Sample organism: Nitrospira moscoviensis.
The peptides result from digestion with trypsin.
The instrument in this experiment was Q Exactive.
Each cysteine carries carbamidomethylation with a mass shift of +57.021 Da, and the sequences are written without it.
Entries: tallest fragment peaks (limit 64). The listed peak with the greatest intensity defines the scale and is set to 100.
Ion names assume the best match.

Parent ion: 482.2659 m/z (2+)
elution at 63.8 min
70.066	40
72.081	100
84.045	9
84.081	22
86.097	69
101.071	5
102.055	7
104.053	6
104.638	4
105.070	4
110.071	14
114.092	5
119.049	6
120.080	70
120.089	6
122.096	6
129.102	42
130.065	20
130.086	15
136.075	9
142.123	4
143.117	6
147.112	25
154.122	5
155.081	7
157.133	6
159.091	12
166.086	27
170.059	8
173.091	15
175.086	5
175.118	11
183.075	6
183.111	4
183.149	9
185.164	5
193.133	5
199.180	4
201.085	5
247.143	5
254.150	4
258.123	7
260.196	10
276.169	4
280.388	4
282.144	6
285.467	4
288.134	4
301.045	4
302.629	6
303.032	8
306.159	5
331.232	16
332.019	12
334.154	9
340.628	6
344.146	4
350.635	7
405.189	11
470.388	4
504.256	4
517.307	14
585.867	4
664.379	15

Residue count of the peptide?
Number of residues: 8.

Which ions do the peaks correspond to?
72.081,Imm-V
120.080,Imm-F
86.097,Imm-L/I
129.102,y1-H2O
147.112,y1
84.081,Imm-K-NH3
331.232,y3
173.091,a2
130.086,y1-NH3
664.379,y5
517.307,y4
159.091,Imm-W
405.189,int FWA
260.196,y2
334.154,int FW
84.045,Imm-E-H2O
258.123,int WA
102.055,a1
183.075,b2-H2O
282.144,b3-H2O
306.159,int FW-CO
201.085,b2
247.143,int VF
504.256,int AVFW

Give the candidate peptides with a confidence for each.
EAVFWAIK [99%]